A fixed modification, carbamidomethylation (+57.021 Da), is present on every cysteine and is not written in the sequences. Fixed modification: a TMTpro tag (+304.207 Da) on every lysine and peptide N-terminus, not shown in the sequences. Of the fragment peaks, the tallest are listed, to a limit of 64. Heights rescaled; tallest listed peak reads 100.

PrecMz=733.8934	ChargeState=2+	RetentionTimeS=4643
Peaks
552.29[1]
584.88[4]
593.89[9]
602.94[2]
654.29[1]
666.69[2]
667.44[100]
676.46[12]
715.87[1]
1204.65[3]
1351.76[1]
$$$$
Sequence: VAAGDIANSTFP
Certainty: 0.90
Could also be: none close
Elemental formula: C59[13C]7H104N14[15N]2O21
Monoisotopic mass: 1465.7737 Da
Matched intensity: 3%
Species: Streptomyces formicae
Observed mass: 1465.772 Da
Ion assignments: 1204.65 -> b10, 1351.76 -> b11

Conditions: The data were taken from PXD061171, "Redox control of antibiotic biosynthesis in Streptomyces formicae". The sample was obtained from Streptomyces formicae. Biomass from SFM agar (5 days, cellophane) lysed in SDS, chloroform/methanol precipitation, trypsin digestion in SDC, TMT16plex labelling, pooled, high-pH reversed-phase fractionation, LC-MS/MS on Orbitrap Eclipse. Proteolysis: trypsin. Run on Orbitrap Eclipse, fragmented with CID. Expect fragment mass errors of up to 0.5 m/z.